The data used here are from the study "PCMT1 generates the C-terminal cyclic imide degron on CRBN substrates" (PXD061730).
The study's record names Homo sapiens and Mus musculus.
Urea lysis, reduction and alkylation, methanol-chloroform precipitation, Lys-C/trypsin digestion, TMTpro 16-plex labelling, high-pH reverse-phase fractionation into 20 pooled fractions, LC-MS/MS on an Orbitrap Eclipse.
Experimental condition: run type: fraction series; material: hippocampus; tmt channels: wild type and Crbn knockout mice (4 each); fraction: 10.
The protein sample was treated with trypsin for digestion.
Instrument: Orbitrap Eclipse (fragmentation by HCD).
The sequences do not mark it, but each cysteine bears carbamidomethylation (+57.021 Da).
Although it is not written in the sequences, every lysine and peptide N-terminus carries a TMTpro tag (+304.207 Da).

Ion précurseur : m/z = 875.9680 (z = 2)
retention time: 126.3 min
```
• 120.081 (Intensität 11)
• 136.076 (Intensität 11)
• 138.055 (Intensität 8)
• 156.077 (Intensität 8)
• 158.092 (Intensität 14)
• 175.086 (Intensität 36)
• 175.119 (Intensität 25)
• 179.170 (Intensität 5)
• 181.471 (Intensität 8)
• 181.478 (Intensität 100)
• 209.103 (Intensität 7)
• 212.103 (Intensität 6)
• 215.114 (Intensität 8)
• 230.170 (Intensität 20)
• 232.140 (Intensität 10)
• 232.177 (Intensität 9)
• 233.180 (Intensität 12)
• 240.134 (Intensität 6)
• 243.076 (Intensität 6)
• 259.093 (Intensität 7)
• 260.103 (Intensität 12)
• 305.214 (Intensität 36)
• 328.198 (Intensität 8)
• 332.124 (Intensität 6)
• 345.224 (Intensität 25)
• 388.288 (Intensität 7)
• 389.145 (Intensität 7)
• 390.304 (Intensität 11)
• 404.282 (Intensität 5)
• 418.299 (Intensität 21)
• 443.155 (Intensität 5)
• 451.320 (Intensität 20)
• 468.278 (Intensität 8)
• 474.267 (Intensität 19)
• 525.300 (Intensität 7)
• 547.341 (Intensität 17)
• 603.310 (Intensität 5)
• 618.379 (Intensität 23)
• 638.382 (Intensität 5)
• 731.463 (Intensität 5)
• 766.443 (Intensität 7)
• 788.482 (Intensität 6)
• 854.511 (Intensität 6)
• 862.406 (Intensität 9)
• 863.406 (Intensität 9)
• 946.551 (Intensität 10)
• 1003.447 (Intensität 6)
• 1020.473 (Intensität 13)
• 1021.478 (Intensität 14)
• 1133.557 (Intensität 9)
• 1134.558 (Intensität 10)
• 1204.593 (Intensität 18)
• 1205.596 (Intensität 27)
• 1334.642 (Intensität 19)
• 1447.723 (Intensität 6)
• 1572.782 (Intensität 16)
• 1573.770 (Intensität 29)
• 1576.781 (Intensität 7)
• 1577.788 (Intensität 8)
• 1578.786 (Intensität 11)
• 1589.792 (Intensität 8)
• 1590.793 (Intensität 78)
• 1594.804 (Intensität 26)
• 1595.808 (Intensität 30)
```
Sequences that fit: {"LEALGTGW(ox)EELGR": 0.90}
Explained intensity: 36%
Cleavages seen: 12 of 12
Observed mass: 1749.921 Da
What each peak is:
m/z 175.119: y1
m/z 232.140: y2
m/z 345.224: y3
m/z 474.267: y4
m/z 603.310: y5
m/z 862.406: y7
m/z 1020.473: y9
m/z 1133.557: y10
m/z 1204.593: y11
m/z 418.299: b1
m/z 547.341: b2
m/z 618.379: b3
m/z 731.463: b4
m/z 788.482: b5
m/z 946.551: b7
m/z 158.092: y1-NH3
m/z 215.114: y2-NH3
m/z 328.198: y3-NH3
m/z 1003.447: y9-NH3
m/z 390.304: a1
m/z 389.145: internal-GW(ox)E
m/z 305.214: tag ion
m/z 863.406: y7 M+1
m/z 1021.478: y9 M+1
m/z 1134.558: y10 M+1